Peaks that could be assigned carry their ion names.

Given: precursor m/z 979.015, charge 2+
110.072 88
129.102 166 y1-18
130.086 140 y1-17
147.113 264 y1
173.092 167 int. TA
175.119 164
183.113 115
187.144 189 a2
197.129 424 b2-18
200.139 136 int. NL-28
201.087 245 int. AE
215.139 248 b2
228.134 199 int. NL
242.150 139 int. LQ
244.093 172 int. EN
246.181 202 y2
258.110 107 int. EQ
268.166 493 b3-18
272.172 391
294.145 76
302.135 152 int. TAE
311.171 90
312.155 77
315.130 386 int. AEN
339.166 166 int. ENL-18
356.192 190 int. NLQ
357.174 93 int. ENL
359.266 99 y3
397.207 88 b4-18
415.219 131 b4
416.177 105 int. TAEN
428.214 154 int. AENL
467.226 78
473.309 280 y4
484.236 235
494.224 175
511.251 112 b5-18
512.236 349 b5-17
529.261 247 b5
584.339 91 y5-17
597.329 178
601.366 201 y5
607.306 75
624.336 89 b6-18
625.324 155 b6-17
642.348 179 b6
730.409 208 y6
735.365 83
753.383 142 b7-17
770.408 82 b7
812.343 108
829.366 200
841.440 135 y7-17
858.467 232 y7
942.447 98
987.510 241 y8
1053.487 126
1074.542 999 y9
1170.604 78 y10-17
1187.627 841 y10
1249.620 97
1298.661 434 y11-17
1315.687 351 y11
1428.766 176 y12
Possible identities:
#1 LTAENLQLSEQEQNLVK (0.99)
PTMs: none
Elemental formula: C83H141N23O31
Share of listed intensity explained: 81%
Backbone bonds with an ion: 14 of 16
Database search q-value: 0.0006
Neutral mass: 1956.015 Da
Order taken from the database: L1-T2, A3-E4

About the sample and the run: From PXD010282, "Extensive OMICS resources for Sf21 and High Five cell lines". The study's record names Spodoptera frugiperda and Trichoplusia ni. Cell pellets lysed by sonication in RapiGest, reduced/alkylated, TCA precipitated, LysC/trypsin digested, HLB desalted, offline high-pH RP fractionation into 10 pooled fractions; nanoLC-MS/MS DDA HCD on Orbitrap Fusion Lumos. The sample: strain: Sf21; material: cells; extract: tryptic peptides, high pH reversed-phase prefractionated; method: MaxQuant Andromeda peak list, HCD FTMS. Digestion was done with trypsin. Fragment peaks have been charge-reduced to 1+ wherever their charge could be determined.